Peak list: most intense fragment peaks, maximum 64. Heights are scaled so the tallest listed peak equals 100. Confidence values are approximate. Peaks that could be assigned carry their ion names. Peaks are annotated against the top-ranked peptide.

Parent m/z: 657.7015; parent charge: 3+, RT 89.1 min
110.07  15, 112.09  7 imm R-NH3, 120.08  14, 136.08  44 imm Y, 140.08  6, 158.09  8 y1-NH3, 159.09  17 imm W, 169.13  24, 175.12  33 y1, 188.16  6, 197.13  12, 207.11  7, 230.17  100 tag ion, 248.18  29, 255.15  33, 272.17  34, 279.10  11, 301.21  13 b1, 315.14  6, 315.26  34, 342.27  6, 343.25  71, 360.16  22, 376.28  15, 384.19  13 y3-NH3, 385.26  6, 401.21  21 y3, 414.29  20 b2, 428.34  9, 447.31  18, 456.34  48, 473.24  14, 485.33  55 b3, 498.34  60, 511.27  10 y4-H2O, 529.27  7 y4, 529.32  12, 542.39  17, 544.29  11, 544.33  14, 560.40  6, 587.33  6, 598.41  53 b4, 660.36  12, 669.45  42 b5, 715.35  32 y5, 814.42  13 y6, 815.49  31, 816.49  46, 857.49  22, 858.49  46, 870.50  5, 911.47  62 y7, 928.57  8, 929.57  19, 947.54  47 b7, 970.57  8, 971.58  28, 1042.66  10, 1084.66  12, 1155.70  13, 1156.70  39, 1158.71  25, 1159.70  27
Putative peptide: [TMT6plex]-ALAIAYDLPVWQPER (confidence 98%)
Modified residues: a TMT 6/10/11-plex tag on the N-terminus; Precursor mass error: -0.1 ppm; Share of listed intensity explained: 39%; Backbone bonds with an ion: 12 of 14; Protein match: Methionyl-tRNA formyltransferase (fmt, Q31LC9); Protein positions: 51-65; Neutral mass: 1970.083 Da; Order taken from the database: Y6-D7, P13-E14
Looks chimeric with: [TMT6plex]-IIPFDIIPR/2 at m/z 656.91, with y2 = 272.17; y3 = 385.26; b2 = 456.34; y4 = 498.34; b5 = 815.49; y7 = 857.49; b6 = 928.57; y8 = 970.57

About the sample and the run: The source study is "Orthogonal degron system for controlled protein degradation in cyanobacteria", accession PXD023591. Sample organism: Synechococcus elongatus PCC 7942 = FACHB-805. Experimental condition: strain: PCC 7942; method: TMT labelling, nanoLC-MS/MS Q Exactive HF-X, HCD DDA; mixed conditions: uninduced, 2 h induced, 4 h induced degron system (3 replicates each). Proteolytic enzyme: trypsin.